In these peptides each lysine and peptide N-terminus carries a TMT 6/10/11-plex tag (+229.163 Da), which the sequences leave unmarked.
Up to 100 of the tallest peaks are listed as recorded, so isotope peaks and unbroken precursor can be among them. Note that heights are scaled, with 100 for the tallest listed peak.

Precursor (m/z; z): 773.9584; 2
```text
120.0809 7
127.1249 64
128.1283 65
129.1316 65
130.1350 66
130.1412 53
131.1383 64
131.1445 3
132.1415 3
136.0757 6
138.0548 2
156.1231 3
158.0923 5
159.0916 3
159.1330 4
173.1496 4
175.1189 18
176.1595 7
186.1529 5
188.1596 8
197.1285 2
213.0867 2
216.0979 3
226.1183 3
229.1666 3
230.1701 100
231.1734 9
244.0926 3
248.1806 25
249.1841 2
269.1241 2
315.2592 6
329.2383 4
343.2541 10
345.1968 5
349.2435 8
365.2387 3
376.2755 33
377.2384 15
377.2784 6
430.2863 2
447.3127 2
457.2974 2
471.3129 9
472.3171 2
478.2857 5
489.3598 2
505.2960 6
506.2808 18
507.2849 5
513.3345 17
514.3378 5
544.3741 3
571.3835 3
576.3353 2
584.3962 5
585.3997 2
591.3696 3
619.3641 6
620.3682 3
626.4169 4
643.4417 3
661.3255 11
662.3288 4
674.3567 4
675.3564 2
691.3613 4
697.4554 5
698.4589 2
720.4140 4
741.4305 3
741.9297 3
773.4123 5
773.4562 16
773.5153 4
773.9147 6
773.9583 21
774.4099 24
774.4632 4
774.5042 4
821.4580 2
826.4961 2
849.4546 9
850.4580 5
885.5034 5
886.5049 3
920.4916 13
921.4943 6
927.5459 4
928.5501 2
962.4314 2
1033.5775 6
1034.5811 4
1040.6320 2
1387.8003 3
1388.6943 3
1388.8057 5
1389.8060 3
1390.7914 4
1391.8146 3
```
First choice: FEITEALHK as its M+1 isotope (0.99)
PTMs: only the fixed ones; Elemental formula: C66[13C]8H118N14[15N]2O19; Calculated mass: 1544.8968 Da; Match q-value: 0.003; Source protein: Hemocyanin type 1 (A0A7R6RYX0); Location: 1623-1631; Neutral mass: 1545.902 Da (M+1 peak)
Fragment ions:
230.1701 tag ion
130.1350 tag reporter
128.1283 tag reporter
129.1316 tag reporter
127.1249 tag reporter
131.1383 tag reporter
130.1412 tag reporter
376.2755 y1
773.9583 prec(2+) M+1
506.2808 b2
513.3345 y2
773.4562 prec(2+)
377.2384 b1
920.4916 b6
231.1734 tag ion M+1
849.4546 b5
349.2435 a1
120.0809 imm(F)
921.4943 b6 M+1
377.2784 y1 M+1
619.3641 b3
1033.5775 b7
697.4554 y4
850.4580 b5 M+1
478.2857 a2
507.2849 b2 M+1
514.3378 y2 M+1
626.4169 y3
720.4140 b4
927.5459 y6
774.4632 prec(2+) M+2
1034.5811 b7 M+1
132.1415 tag reporter M+1
591.3696 a3
620.3682 b3 M+1
131.1445 tag reporter
826.4961 y5
1040.6320 y7
928.5501 y6 M+1
698.4589 y4 M+1
821.4580 a5
576.3353 y8-H2O(2+)

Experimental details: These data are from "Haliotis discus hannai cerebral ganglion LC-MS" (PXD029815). Source species: Haliotis discus hannai. Recorded for this sample: run type: fraction series; material: cerebral ganglion; time of day: 00:00 (group D) and 12:00 (group L) mixed in TMT set. Cleaved with trypsin. Spectra from LTQ FT, fragmentation method HCD.